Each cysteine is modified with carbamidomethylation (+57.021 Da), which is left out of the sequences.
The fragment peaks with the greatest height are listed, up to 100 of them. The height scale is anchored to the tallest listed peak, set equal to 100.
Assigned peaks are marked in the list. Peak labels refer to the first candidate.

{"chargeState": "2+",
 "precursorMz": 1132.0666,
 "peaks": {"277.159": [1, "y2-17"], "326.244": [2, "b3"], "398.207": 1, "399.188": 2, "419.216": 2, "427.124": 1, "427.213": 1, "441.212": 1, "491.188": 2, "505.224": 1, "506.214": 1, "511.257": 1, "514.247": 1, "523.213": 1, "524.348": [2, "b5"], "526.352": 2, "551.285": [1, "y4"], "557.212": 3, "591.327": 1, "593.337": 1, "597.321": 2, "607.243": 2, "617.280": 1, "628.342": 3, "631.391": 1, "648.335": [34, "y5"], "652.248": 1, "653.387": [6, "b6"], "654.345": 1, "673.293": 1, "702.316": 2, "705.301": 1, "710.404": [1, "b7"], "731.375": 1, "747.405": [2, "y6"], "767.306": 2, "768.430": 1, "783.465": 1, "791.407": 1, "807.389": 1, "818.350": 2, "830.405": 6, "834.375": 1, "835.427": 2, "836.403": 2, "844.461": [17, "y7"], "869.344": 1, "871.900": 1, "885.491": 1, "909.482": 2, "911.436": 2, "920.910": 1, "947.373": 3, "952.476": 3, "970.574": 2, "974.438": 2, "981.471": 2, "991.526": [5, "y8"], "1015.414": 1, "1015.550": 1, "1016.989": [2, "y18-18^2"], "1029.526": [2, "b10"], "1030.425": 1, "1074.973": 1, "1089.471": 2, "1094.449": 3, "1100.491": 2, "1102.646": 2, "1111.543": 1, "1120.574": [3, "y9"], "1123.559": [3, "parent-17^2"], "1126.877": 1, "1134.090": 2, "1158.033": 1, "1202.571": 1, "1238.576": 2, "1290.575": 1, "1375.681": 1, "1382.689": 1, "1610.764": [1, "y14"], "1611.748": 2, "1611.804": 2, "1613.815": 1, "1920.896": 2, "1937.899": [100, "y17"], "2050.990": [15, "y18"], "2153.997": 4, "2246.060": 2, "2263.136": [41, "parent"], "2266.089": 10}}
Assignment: VLIPTEGGDFNEFPVPEQFK, 0.99
PTMs: none | Calculated monoisotopic mass: 2262.1208 Da | Intensity explained: 65% | Bond coverage: 12 of 19 | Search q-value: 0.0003 | Measured neutral mass: 2262.119 Da | Specificity: one end was not made by the enzyme | Residues whose order the peaks leave open: V1-L2, P4-T5, G8-F10, E17-K20

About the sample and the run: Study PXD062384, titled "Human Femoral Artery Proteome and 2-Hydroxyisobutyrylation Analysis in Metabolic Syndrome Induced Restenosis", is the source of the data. The biological material was derived from Homo sapiens. The proteins underwent trypsin digestion. Recorded on timsTOF Pro. Multiply charged fragments may be listed at their singly charged m/z, since the data were charge-deconvoluted.